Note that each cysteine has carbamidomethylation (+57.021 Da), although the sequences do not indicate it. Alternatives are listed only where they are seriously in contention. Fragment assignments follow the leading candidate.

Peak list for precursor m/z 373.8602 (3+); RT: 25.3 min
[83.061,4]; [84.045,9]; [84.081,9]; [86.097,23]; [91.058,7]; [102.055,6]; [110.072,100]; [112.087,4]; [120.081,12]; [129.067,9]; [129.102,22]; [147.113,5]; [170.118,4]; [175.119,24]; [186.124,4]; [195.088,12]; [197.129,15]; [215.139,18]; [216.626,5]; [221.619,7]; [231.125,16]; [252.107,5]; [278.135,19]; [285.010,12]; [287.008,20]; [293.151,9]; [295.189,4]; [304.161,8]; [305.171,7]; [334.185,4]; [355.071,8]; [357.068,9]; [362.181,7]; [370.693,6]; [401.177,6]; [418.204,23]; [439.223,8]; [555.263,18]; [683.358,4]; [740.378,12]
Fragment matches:
175.119  y1
304.161  y2
418.204  y3
555.263  y4
278.135  y4²⁺
683.358  y5
740.378  y6
370.693  y6²⁺
439.223  y7²⁺
293.151  y7³⁺
401.177  y3-NH3
362.181  b3-H2O
102.055  a1
215.139  a2
186.124  internal GK
195.088  internal HG
252.107  internal HN
84.045  imm. E-H2O
84.081  imm. K-NH3
86.097  imm. L/I
110.072  imm. H
112.087  imm. R-NH3
Sequence: EIHGKHNER
ID confidence: very high, 99%
Runners-up: none close
Intensity explained: 66%
Backbone bonds with an ion: 7 of 8
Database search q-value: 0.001

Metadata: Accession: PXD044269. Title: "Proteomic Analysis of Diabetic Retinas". Sample organism: Mus musculus. The study asks how diabetes changes the retinal proteome and O-glycoproteome in mice. Retinas from streptozotocin-induced diabetic and vehicle-treated control mice were taken 12 weeks after injection and analysed by global GeLC-MS/MS proteomics, with a separate O-glycan enriched workflow. Recorded for this sample: strain: C57BL/6J; material: retina; extract: global proteome (no glycan enrichment). The protease here was trypsin. The spectra come from LTQ Orbitrap Velos, and fragmentation was by HCD.